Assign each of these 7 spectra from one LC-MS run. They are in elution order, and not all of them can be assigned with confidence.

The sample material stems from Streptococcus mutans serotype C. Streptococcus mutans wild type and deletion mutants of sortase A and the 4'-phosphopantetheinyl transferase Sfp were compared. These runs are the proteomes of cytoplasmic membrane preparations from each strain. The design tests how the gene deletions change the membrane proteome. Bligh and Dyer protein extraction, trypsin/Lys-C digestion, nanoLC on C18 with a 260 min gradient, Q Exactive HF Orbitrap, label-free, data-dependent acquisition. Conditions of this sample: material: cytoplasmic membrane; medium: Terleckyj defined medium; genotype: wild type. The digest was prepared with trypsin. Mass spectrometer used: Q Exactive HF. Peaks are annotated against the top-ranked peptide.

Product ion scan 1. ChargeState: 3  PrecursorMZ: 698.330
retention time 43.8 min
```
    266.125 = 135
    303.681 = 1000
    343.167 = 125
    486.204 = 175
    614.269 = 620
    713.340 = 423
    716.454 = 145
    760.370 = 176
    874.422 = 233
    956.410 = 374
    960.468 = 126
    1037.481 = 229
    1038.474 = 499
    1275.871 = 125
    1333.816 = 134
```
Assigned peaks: b(2)+ = 266.125; b(4)+ = 486.204; b(5)+ = 614.269; b(6)+ = 713.340; y(7)+ = 760.370; y(8)+ = 874.422; b(8)+ = 956.410; y(9)+ = 1037.481; b(9)-NH3+ = 1038.474
Possible identities:
  HQGYQVDQVYNGQDAIEK selected as M+1 (confidence 0.90)
Source protein: Response regulator transcription factor (IGS65_003560, A0AAX1K4X9)

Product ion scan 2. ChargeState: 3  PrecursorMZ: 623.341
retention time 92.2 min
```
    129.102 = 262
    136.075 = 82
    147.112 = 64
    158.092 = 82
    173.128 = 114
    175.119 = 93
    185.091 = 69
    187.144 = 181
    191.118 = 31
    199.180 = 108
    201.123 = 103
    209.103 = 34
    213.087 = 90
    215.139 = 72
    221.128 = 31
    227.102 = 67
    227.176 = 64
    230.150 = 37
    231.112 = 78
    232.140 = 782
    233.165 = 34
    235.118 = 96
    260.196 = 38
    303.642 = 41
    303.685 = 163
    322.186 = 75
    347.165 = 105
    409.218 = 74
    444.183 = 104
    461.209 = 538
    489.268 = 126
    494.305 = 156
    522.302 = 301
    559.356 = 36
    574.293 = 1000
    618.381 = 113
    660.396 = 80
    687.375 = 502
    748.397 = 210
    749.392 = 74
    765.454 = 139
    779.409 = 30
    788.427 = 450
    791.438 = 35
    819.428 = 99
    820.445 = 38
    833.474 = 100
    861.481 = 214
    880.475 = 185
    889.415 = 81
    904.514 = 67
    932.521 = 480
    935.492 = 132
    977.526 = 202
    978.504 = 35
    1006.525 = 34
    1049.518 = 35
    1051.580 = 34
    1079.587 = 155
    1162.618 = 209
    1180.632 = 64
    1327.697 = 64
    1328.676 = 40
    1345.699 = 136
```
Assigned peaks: y(1)-NH3+ = 158.092; a(2)+ = 173.128; y(1)+ = 175.119; internal TL-CO = 187.144; internal LI-CO = 199.180; b(2)+ = 201.123; internal AH = 209.103; internal TL = 215.139; internal PE = 227.102; internal LI = 227.176; y(2)+ = 232.140; internal HP = 235.118; internal LAH = 322.186; y(3)+ = 347.165; internal SLAH = 409.218; y(4)-NH3+ = 444.183; y(4)+ = 461.209; a(5)+ = 494.305; b(5)+ = 522.302; y(5)+ = 574.293; y(6)+ = 687.375; b(7)+ = 748.397; y(7)+ = 788.427; b(8)+ = 861.481; b(9)+ = 932.521; y(8)+ = 935.492; y(9)+ = 1006.525; b(10)+ = 1079.587; b(11)-H2O+ = 1162.618; b(11)+ = 1180.632; y(12)-H2O+ = 1327.697; y(12)-NH3+ = 1328.676; y(12)+ = 1345.699
Possible identities:
  LSLAHPEIAFTLINDGR selected as M+1 (confidence 0.99)
Source protein: DNA mismatch repair protein MutL (mutL, Q8DRX0)

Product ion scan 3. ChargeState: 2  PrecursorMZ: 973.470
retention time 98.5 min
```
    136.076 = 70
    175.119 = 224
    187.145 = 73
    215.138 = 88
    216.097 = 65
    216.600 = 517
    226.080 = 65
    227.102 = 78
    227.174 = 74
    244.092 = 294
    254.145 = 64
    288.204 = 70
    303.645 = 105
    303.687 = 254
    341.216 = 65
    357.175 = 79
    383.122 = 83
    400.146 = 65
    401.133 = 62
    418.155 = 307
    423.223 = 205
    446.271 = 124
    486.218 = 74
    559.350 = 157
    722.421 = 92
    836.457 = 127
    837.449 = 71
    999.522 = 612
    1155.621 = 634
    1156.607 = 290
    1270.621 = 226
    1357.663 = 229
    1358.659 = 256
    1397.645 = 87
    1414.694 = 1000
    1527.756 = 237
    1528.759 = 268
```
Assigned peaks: Imm-Y = 136.076; y(1)+ = 175.119; internal NE-CO = 216.097; internal NE-H2O = 226.080; internal NE = 244.092; y(2)+ = 288.204; internal NEL = 357.175; b(4)-H2O+ = 400.146; b(4)-NH3+ = 401.133; b(4)+ = 418.155; y(4)+ = 446.271; y(5)+ = 559.350; y(6)+ = 722.421; y(7)+ = 836.457; y(8)+ = 999.522; y(10)+ = 1155.621; y(11)+ = 1270.621; y(12)+ = 1357.663; y(12)+ isotope = 1358.659; y(13)-NH3+ = 1397.645; y(13)+ = 1414.694; y(14)+ = 1527.756; y(14)+ isotope = 1528.759
Possible identities:
  SSNELGSDGVYNYLSALR selected as M+1 (confidence 0.99)
Source protein: asparaginase (aspG, Q8DSF7)

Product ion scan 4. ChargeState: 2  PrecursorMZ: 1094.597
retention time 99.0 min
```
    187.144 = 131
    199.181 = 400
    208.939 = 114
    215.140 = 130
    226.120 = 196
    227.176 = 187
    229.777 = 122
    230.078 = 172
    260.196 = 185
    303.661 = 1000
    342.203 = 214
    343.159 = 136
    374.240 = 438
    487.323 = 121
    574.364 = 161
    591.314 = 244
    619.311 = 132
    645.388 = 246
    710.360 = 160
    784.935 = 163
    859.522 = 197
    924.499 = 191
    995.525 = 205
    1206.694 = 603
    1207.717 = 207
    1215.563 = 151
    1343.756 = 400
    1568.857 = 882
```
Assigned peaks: internal IT-CO = 187.144; a(2)+ = 199.181; internal IT = 215.140; internal PQ = 226.120; b(2)+ = 227.176; internal DN = 230.078; y(2)+ = 260.196; b(3)+ = 342.203; internal LDN = 343.159; y(3)+ = 374.240; y(4)+ = 487.323; y(5)+ = 574.364; a(5)+ = 591.314; b(5)+ = 619.311; y(6)+ = 645.388; internal PQHSFI = 710.360; y(14)++ = 784.935; y(8)+ = 859.522; y(11)+ = 1206.694; b(10)+ = 1215.563; y(12)+ = 1343.756; y(14)+ = 1568.857
Possible identities:
  LLDNYPQHSFITLASLNLK selected as M+1 (confidence 0.99)
Source protein: Aminoacyltransferase (IGS65_004440, A0AAX1K6G2)

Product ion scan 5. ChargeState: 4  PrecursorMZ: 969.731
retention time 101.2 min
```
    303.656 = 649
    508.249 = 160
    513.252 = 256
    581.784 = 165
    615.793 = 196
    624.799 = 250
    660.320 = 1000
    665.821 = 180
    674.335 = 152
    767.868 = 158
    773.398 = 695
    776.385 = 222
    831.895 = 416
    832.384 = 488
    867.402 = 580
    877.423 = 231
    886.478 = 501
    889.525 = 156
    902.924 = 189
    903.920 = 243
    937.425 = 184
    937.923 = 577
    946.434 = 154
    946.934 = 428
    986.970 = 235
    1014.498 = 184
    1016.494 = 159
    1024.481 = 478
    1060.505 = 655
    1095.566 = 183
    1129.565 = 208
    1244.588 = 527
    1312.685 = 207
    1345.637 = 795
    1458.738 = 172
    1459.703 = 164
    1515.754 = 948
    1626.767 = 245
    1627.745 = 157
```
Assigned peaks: y(4)+ = 513.252; b(11)-H2O++ = 615.793; b(11)++ = 624.799; y(5)+ = 660.320; b(12)-NH3++ = 665.821; b(12)++ = 674.335; y(6)+ = 773.398; b(7)+ = 776.385; b(15)++ = 831.895; b(16)++ = 867.402; b(8)+ = 877.423; y(7)+ = 886.478; b(17)++ = 902.924; b(18)-H2O++ = 937.425; b(18)-NH3++ = 937.923; b(18)++ = 946.434; b(18)++ isotope = 946.934; b(19)-H2O++ = 986.970; b(9)+ = 1014.498; b(20)++ = 1024.481; y(9)+ = 1129.565; y(10)+ = 1244.588; y(11)+ = 1345.637; y(12)+ = 1458.738; y(13)+ = 1515.754; y(14)-NH3+ = 1626.767
Possible identities:
  RGFVQGMTHFSVGEEAASVGAIQGLTDQDIIFSNHR selected as M+1 (confidence 0.98)
Source protein: Thiamine pyrophosphate-dependent dehydrogenase E1 component subunit alpha (IGS65_008290, A0AAX1K1M4)

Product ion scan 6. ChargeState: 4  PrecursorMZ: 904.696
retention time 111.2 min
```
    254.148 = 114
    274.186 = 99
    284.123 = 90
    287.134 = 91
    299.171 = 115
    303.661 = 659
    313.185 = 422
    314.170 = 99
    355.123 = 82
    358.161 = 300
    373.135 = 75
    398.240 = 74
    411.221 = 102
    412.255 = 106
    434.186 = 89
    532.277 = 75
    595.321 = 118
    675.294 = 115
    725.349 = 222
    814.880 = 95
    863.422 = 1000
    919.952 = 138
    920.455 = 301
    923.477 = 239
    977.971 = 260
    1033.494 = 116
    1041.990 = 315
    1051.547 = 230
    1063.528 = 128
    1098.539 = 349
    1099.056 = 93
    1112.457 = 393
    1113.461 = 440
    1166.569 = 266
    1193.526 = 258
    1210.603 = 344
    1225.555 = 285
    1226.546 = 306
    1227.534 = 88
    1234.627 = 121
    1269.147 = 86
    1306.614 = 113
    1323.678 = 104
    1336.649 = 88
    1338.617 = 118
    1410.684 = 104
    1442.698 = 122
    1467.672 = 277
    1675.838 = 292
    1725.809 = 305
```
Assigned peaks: internal PAD = 284.123; b(3)+ = 314.170; internal IED = 358.161; y(4)+ = 595.321; b(6)-NH3+ = 675.294; y(13)++ = 814.880; y(14)++ = 863.422; y(15)++ = 919.952; y(15)++ isotope = 920.455; y(7)+ = 923.477; y(17)-NH3++ = 1033.494; y(17)++ = 1041.990; y(8)+ = 1051.547; y(18)++ = 1098.539; y(9)+ = 1166.569; b(11)+ = 1193.526; y(21)++ = 1269.147; b(12)+ = 1306.614; y(11)+ = 1442.698; b(30)-H2O++ = 1725.809
Possible identities:
  AEIYTNDLGTDILIEDIPADYLDQAKEYREK selected as M+1 (confidence 0.80)
  AEIYTN[Deamidated]DLGTDILIEDIPADYLDQAKEYREK (confidence 0.10)
Deamidation and a 13C precursor both add about 1 Da.
Source protein: Elongation factor G (fusA, Q8DVV4)

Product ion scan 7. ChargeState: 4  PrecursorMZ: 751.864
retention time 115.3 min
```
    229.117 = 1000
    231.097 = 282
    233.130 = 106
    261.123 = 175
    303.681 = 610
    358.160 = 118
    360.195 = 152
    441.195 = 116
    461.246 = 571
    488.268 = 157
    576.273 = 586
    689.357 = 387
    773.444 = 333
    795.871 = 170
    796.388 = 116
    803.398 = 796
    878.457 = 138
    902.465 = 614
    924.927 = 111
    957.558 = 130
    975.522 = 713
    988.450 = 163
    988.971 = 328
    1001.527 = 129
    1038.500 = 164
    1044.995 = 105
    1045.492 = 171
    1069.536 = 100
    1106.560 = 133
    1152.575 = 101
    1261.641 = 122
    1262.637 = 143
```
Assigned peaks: b(2)+ = 229.117; internal ET = 231.097; internal YP-CO = 233.130; internal YP = 261.123; b(3)+ = 358.160; y(3)+ = 360.195; b(4)-H2O+ = 441.195; y(4)+ = 461.246; y(5)+ = 576.273; y(6)+ = 689.357; y(7)+ = 803.398; y(8)+ = 902.465; y(17)++ = 988.450; y(9)+ = 1001.527; y(18)++ = 1044.995; y(18)++ isotope = 1045.492; y(20)++ = 1152.575; y(11)+ = 1261.641; y(11)+ isotope = 1262.637
Possible identities:
  DLETEISKLQQESGYPYVVNIDTANR with a sodium ion in place of a proton (+21.982 Da) (unlocalised) (confidence 0.90)
Source protein: Ribonucleoside-diphosphate reductase (nrdE, A0AAX1K5T3)